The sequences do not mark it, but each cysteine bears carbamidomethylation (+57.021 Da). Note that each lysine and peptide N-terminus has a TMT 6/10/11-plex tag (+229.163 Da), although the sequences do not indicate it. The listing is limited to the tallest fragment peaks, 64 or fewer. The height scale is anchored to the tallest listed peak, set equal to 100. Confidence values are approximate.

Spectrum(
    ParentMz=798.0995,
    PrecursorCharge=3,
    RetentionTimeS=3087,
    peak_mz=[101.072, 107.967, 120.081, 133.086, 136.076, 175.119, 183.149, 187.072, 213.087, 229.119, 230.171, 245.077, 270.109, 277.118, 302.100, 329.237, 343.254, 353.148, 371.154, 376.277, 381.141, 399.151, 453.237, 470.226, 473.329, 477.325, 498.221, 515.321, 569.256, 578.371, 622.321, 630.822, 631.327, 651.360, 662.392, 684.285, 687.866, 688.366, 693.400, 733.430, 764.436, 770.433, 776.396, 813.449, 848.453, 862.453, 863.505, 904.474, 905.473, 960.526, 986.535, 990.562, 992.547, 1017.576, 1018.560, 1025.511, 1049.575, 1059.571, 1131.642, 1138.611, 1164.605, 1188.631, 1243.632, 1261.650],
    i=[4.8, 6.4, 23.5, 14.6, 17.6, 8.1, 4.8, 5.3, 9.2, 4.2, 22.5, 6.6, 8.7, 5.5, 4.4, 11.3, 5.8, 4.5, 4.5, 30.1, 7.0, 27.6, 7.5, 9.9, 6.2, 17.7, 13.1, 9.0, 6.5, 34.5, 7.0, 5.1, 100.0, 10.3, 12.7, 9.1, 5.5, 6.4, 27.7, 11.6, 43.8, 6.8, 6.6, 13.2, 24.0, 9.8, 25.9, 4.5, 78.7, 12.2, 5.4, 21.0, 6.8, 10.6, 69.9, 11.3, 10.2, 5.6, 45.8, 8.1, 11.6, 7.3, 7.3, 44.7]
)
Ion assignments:
* 376.277 = y1 +K
* 477.325 = y2 +T
* 578.371 = y3 +T
* 693.400 = y4 +D
* 764.436 = y5 +A
* 863.505 = y6 +V
* 992.547 = y7 +E
* 1049.575 = y8 +G
* 1164.605 = y9 +N[+0.9840]
* 1261.650 = y10 +P
* 631.327 = y10²⁺
* 687.866 = y11²⁺ +L
* 329.237 = b1 +V
* 515.321 = b2 +W
* 662.392 = b3 +F
* 733.430 = b4 +A
* 848.453 = b5 +D
* 905.473 = b6 +G
* 1018.560 = b7 +I
* 1131.642 = b8 +L
* 1243.632 = y10-H2O
* 622.321 = y10-H2O²⁺
* 990.562 = a7
* 187.072 = int(AD)
* 213.087 = int(PN[+0.9840])
* 229.119 = int(EV)
* 270.109 = int(PN[+0.9840]G)
* 302.100 = int(N[+0.9840]GE)
* 399.151 = int(PN[+0.9840]GE)
* 498.221 = int(PN[+0.9840]GEV)
* 569.256 = int(PN[+0.9840]GEVA)
* 120.081 = imm(F)
* 230.171 = cleaved tag
* 688.366 = y11²⁺ M+1
Candidate: VWFADGILPN[+0.9840]GEVADTTK (0.98)
Formula: C104[13C]8H172N22[15N]2O33
Monoisotopic mass: 2391.2728 Da
Error: +1.6 ppm
Backbone bonds with an ion: 17 of 17
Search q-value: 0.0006
From protein: Zinc finger FYVE domain-containing protein 16 (Zfyve16, D4ADF6)
Residues: 877-894
Precursor neutral mass: 2391.277 Da

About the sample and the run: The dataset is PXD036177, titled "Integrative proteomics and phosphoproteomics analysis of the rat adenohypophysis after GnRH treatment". Organism of origin: Rattus norvegicus. Conditions of this sample: material: adenohypophysis; multiplexed conditions: negative control and GnRH (gonadorelin) treated. Enzyme used for proteolysis: trypsin. The instrument in this experiment was Q Exactive HF; ions were fragmented by HCD.